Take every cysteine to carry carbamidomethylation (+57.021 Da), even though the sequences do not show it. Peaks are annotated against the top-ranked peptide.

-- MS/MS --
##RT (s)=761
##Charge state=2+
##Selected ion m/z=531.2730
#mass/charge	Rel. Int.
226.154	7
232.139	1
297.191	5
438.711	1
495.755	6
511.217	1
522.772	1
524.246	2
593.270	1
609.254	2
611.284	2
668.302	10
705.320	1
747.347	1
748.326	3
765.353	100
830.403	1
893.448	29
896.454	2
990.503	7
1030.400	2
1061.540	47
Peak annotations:
232.139 → y2
524.246 → y4
611.284 → y5
668.302 → y6
765.353 → y7
893.448 → y8
990.503 → y9
495.755 → y9^2
297.191 → b3
830.403 → b8
593.270 → y5-H2O
747.347 → y7-H2O
748.326 → y7-NH3
438.711 → y8-NH3^2
1061.540 → prec
226.154 → int(PK)
Interpretation: APKPGSYEGR
Reliability: 99%
Mods: none; Precursor mass error: +1.2 ppm; Bond coverage: 7 of 9; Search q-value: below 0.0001; Taxon: Caulobacter vibrioides; Precursor neutral mass: 1060.531 Da

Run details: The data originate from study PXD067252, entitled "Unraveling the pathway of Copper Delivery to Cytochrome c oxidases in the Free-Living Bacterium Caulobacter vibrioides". organism=Caulobacter vibrioides NA1000. Protease for the digest: trypsin. Spectrometer: timsTOF Pro.